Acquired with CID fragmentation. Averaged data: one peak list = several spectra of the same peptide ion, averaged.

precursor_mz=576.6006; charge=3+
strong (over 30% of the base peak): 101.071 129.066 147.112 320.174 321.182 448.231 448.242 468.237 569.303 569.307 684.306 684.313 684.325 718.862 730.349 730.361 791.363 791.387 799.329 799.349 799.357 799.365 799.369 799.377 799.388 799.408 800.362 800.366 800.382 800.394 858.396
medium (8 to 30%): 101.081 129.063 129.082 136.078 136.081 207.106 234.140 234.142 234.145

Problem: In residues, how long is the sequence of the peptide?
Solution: A total of 16 residues.

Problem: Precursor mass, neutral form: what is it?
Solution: (m/z − 1.00728) × 3 = 1726.780 Da.

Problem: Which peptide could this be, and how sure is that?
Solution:
  GAYRPPTDADDTFSSK	very high, 99%

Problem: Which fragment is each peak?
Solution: 101.071 a2; 129.066 b2; 136.078 imm. Y; 147.112 y1; 234.145 y2; 321.182 y3; 448.231 b4; 468.237 y4; 569.303 y5; 684.325 y6; 718.862 y13^2+; 791.363 b15^2+; 799.349 y7; 800.366 y14^2+; 858.396 b8

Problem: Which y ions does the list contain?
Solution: y1, y2, y3, y4, y5, y6, y7, y13 and y14.

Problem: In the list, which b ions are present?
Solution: b2, b4, b8 and b15.